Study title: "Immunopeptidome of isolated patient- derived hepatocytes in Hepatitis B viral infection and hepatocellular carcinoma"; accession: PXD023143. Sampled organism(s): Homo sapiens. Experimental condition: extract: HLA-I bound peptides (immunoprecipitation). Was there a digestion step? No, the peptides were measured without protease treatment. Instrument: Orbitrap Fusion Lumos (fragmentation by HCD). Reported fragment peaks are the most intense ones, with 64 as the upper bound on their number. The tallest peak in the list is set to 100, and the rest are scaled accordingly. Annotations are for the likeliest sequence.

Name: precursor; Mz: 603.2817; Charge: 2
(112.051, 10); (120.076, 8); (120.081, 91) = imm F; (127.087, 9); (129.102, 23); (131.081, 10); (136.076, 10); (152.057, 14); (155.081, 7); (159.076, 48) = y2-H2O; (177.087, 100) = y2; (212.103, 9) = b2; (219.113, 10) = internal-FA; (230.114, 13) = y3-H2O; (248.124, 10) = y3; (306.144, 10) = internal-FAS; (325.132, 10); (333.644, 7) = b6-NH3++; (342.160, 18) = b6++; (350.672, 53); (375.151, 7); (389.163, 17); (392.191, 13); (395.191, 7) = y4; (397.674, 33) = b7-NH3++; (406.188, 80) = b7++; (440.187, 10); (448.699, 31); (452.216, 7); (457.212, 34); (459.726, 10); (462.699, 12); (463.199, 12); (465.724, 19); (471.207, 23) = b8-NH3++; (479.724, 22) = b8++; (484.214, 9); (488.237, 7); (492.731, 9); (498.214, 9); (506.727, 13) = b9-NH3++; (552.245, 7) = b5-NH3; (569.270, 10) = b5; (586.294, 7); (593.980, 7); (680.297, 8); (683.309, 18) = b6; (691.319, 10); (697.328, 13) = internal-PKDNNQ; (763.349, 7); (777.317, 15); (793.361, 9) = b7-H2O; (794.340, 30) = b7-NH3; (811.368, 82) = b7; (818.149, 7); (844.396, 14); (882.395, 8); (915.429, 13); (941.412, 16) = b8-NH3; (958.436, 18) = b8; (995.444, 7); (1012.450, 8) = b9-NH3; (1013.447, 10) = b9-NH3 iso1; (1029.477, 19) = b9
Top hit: NPKDNNQFASA
Estimated confidence: 99%
Monoisotopic mass: 1204.5473 Da | Precursor error: +1.3 ppm | Bond coverage: 6 of 10 | Protein match: Coatomer subunit beta' (COPB2, P35606) | Residues: 151-161 | Protein's organism: Homo sapiens | Precursor neutral mass: 1204.549 Da | Order taken from the database: N1-P2, K3-N5, S10-A11